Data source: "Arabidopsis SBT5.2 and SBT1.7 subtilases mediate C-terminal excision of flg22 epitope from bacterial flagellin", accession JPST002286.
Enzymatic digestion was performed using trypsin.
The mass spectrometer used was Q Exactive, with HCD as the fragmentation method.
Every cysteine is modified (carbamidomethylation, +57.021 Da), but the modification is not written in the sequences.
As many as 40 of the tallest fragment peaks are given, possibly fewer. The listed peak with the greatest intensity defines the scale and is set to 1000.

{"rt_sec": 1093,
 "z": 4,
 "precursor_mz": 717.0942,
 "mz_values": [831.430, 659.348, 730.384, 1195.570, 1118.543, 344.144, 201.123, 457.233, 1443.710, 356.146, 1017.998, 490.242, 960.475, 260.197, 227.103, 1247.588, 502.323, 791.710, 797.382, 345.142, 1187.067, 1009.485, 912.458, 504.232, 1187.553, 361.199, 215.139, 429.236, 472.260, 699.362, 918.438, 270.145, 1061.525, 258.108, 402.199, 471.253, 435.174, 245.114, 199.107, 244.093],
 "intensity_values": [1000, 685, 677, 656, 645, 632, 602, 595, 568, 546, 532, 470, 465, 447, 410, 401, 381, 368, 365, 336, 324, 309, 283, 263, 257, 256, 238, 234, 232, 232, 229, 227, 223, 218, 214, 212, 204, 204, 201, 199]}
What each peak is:
402.199: y4
659.348: y6 +TR
730.384: y7 +A
831.430: y8 +T
960.475: y9 +E
1061.525: y10 +T
1118.543: y11 +G
1247.588: y12 +E
1443.710: y14 +PV
1017.998: y19^2
1195.570: y22^2 +PEE
797.382: y22^3
201.123: b2 +LS
1009.485: y19-NH3^2
270.145: b3-H2O
199.107: internal-TP
227.103: internal-PE
356.146: internal-PEE
Candidate peptides:
* LSSSTPEEPDHNKPVEGTETATRPATN, probability 90%
Molecular formula: C118H189N35O48; Theoretical neutral mass: 2864.3424 Da; Precursor mass error: +1.8 ppm